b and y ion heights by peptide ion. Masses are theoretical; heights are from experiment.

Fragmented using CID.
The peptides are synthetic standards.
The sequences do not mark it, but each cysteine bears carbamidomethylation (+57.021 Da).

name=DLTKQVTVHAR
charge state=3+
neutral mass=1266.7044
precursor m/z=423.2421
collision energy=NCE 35
#m/z	Relative	annotation
175.119	0.034	y1
192.111	0.129	y3²⁺
229.118	0.107	b2
241.645	0.047	y4²⁺
246.156	0.123	y2
292.169	0.065	y5²⁺
293.663	0.007	b5²⁺
330.166	0.041	b3
341.703	0.084	y6²⁺
343.198	0.012	b6²⁺
383.215	0.458	y3
393.721	0.097	b7²⁺
405.733	0.087	y7²⁺
443.256	0.008	b8²⁺
458.261	0.017	b4
469.780	0.169	y8²⁺
482.283	0.275	y4
511.785	0.116	b9²⁺
520.304	1.000	y9²⁺
547.304	0.030	b10²⁺
576.846	0.013	y10²⁺
583.331	0.142	y5
586.320	0.058	b5
682.399	0.033	y6
685.388	0.072	b6
786.436	0.060	b7
810.458	0.062	y7
885.504	0.026	b8

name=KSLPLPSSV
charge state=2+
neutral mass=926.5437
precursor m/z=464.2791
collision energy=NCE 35
#m/z	Relative	annotation
205.118	0.056	y2
216.134	0.030	b2
270.181	0.001	b5²⁺
292.150	0.022	y3
318.708	0.012	b6²⁺
329.218	0.248	b3
362.224	0.004	b7²⁺
389.203	0.911	y4
405.740	0.096	b8²⁺
426.271	0.031	b4
502.287	0.033	y5
539.355	1.000	b5
599.340	0.355	y6
636.408	0.037	b6
712.424	0.043	y7
723.440	0.100	b7
799.456	0.002	y8
810.472	0.134	b8

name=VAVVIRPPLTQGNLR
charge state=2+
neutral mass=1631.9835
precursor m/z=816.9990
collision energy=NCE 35
#m/z	Relative	annotation
270.181	0.081	b3
288.203	0.008	y2
368.247	0.009	b7²⁺
369.250	0.074	b4
401.233	0.010	y7²⁺
402.246	0.004	y3
449.759	0.007	y8²⁺
459.267	0.028	y4
473.316	0.012	b9²⁺
482.334	0.035	b5
498.285	0.072	y9²⁺
576.336	0.017	y10²⁺
587.326	0.032	y5
616.380	0.016	b12²⁺
632.878	0.028	y11²⁺
638.435	0.384	b6
673.401	0.014	b13²⁺
682.412	0.039	y12²⁺
688.374	0.056	y6
735.488	0.017	b7
767.465	0.020	y14²⁺
801.458	0.027	y7
832.540	0.005	b8
898.510	0.044	y8
945.624	0.060	b9
995.563	1.000	y9
1046.672	0.036	b10
1151.664	0.013	y10
1174.731	0.053	b11
1231.752	0.032	b12
1264.748	0.003	y11
1345.795	0.047	b13
1363.817	0.004	y12
1458.879	0.083	b14
1462.885	0.002	y13

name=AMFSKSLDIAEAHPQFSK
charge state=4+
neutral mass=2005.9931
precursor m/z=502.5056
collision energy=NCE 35
#m/z	Relative	annotation
147.113	0.006	y1
191.110	0.005	y3²⁺
203.085	0.519	b2
234.145	0.014	y2
248.466	0.002	y6³⁺
255.140	0.003	y4²⁺
272.145	0.011	y7³⁺
283.144	0.004	b5²⁺
303.666	0.027	y5²⁺
315.159	0.011	y8³⁺
338.838	0.044	y9³⁺
350.153	0.096	b3
372.195	0.052	y6²⁺
376.533	0.113	y10³⁺
381.213	0.024	y3
383.202	0.064	b7²⁺
407.714	0.233	y7²⁺
414.875	0.065	y11³⁺
437.185	0.040	b4
440.715	0.075	b8²⁺
452.570	0.149	y12³⁺
472.235	0.163	y8²⁺
481.581	0.047	y13³⁺
497.257	0.002	b9²⁺
507.754	0.081	y9²⁺
509.272	0.026	y4
524.279	0.152	y14³⁺
532.776	0.060	b10²⁺
542.936	0.007	b15³⁺
553.290	1.000	y15³⁺
564.296	0.257	y10²⁺
565.280	0.065	b5
597.297	0.252	b11²⁺
606.325	0.103	y5
620.970	0.031	b17³⁺
621.809	0.398	y11²⁺
645.993	0.425	y17³⁺
652.312	0.053	b6
678.351	0.060	y12²⁺
701.345	0.038	b13²⁺
721.867	0.061	y13²⁺
743.383	0.068	y6
765.396	0.030	b7
785.915	0.011	y14²⁺
813.901	0.004	b15²⁺
814.421	0.009	y7
880.423	0.074	b8
887.435	0.005	b16²⁺
902.965	0.002	y16²⁺
930.951	0.001	b17²⁺
943.463	0.005	y8
993.507	0.010	b9
1014.500	0.001	y9
1127.584	0.001	y10
1193.587	0.001	b11
1242.611	0.001	y11

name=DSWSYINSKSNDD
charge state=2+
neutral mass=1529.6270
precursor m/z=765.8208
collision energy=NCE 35
#m/z	Relative	annotation
249.072	0.060	y2
333.140	0.003	y6²⁺
363.115	0.029	y3
389.146	0.124	b3
390.162	0.097	y7²⁺
446.704	0.041	y8²⁺
450.147	0.139	y4
476.178	0.138	b4
528.236	0.005	y9²⁺
541.251	0.009	b9²⁺
578.242	0.286	y5
584.767	0.042	b10²⁺
639.241	0.192	b5
641.789	0.244	b11²⁺
664.791	0.337	y11²⁺
665.274	0.714	y6
699.302	1.000	b12²⁺
708.307	0.227	y12²⁺
752.325	0.546	b6
779.317	0.853	y7
866.368	0.149	b7
892.401	0.739	y8
953.400	0.139	b8
1055.464	0.307	y9
1081.495	0.262	b9
1142.496	0.353	y10
1168.527	0.141	b10
1282.570	0.139	b11
1328.575	0.014	y11

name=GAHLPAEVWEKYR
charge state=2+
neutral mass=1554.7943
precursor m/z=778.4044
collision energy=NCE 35
#m/z	Relative	annotation
266.125	0.167	b3
274.153	0.001	b6²⁺
338.182	0.008	y2
338.674	0.008	b7²⁺
379.209	0.181	b4
388.208	0.009	b8²⁺
466.277	0.043	y3
476.262	0.013	b5
481.248	0.002	b9²⁺
505.259	0.008	y7²⁺
545.769	0.004	b10²⁺
547.299	0.013	b6
589.304	0.022	y9²⁺
595.320	0.025	y4
609.817	0.001	b11²⁺
645.846	0.032	y10²⁺
676.341	0.039	b7
691.349	0.005	b12²⁺
714.375	0.253	y11²⁺
749.894	0.048	y12²⁺
781.399	0.004	y5
880.468	0.060	y6
961.489	0.010	b9
1009.510	0.028	y7
1080.547	0.032	y8
1090.532	0.020	b10
1177.600	1.000	y9
1218.627	0.008	b11
1290.684	0.074	y10
1381.690	0.010	b12
1427.743	0.002	y11